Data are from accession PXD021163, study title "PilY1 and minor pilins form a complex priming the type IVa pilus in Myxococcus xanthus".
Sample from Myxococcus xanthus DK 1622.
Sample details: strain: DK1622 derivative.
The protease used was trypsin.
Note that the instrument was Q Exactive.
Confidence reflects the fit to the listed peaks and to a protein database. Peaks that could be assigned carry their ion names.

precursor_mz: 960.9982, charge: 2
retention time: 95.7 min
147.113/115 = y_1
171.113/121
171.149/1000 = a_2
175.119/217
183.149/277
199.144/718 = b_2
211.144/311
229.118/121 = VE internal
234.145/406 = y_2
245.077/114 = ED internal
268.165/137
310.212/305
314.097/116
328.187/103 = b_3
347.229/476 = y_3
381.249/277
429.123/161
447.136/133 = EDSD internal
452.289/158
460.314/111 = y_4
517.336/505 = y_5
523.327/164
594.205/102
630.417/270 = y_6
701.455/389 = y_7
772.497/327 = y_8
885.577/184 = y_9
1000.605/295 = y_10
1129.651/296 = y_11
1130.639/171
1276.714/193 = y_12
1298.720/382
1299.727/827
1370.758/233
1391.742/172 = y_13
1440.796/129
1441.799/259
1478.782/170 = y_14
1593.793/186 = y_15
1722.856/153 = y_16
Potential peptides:
1. VVEDSDFEDLAALGIISK, probability 0.99
Modified residues: none | Elemental formula: C85H137N19O31 | Theoretical neutral mass: 1919.9728 Da | Precursor error: +4.7 ppm | From protein: Response regulator (MXAN_2050, Q1DAP4) | Position in protein: 285-302 | Species: Myxococcus xanthus | Measured neutral mass: 1919.982 Da | Order taken from the database: none
Probably co-isolated: AVPIVAAPNMSVGVNLVIR, 2+, precursor 960.56. Ions: 171.113 (b_2) | 175.119 (y_1) | 268.165 (b_3) | 381.249 (b_4) | 1298.720 (y_12) | 1440.796 (y_14)